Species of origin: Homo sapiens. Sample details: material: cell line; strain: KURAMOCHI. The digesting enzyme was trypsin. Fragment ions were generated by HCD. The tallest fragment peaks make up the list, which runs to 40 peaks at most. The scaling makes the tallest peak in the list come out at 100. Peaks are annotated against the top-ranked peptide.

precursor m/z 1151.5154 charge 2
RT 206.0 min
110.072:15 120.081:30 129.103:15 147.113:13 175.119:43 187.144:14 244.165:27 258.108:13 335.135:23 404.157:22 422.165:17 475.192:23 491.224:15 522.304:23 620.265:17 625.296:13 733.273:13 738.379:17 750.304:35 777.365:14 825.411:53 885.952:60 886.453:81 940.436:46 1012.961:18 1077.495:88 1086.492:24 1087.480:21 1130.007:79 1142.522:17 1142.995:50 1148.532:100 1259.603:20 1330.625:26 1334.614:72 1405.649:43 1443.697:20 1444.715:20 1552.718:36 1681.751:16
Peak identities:
110.072 imm(H)
120.081 imm(F)
175.119 y1
258.108 internal-QE
335.135 b3
404.157 b4-H2O
422.165 b4
475.192 b5-H2O
522.304 y4
733.273 b7-NH3
738.379 y6
750.304 b7
825.411 y7
940.436 y8
1012.961 y18++
1077.495 y9
1086.492 y19++
1142.995 parent-NH3++
1148.532 y10
1334.614 y11
1405.649 y12
1552.718 y13
1681.751 y14
Hits:
* [Carbamyl]-SFGSAQEFAWAHDSSEYAIR (prob. 99%)
Mods: carbamylation on the N-terminus
Theoretical neutral mass: 2301.0087 Da
Precursor error: +3.3 ppm
Intensity explained: 63%
From protein: Coatomer subunit beta' (COPB2, P35606)
Position in protein: 387-406
Organism: Homo sapiens
Measured neutral mass: 2301.016 Da